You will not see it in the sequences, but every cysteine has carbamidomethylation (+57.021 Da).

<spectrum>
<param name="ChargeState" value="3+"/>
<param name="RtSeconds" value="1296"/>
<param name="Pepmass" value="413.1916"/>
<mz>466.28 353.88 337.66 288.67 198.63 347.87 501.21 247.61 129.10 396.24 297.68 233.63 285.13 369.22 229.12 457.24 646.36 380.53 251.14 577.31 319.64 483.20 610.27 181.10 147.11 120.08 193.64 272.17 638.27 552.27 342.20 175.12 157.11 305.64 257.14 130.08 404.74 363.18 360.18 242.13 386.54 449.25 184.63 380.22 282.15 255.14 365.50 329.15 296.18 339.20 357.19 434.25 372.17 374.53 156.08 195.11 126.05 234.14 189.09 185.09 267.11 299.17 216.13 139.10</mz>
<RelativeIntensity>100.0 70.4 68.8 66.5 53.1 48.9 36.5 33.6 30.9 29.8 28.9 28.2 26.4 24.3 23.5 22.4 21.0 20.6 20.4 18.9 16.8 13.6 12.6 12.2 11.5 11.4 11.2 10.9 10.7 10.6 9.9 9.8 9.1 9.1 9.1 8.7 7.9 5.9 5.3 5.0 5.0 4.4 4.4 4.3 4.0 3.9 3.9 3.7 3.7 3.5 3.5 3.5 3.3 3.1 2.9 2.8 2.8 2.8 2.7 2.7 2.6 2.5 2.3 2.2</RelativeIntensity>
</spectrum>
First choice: RRT[+79.9663]PT[+79.9663]PPPR
P(correct): 99%
PTMs: phosphorylation on T3 and phosphorylation on T5
Molecular formula: C46H82N18O18P2
Monoisotopic mass: 1236.5530 Da
Precursor mass error: -0.0 ppm
Explained intensity: 37%
Taxon: Homo sapiens
Measured neutral mass: 1236.553 Da
Ion assignments:
* 157.11 = b2 2+
* 175.12 = y1
* 198.63 = b3-H3PO4 2+
* 247.61 = b3 2+
* 255.14 = y2-NH3
* 272.17 = y2
* 296.18 = b2-NH3
* 337.66 = b5-H3PO4 2+
* 369.22 = y3
* 380.53 = parent-H3PO4 3+
* 396.24 = b3-H3PO4
* 449.25 = y4-NH3
* 466.28 = y4
* 646.36 = y6-H3PO4

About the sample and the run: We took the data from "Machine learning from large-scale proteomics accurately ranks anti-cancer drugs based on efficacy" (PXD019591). Organism(s): Homo sapiens. Recorded for this sample: material: cancer cell line. Proteins were digested with trypsin. The instrument used was Q Exactive Plus.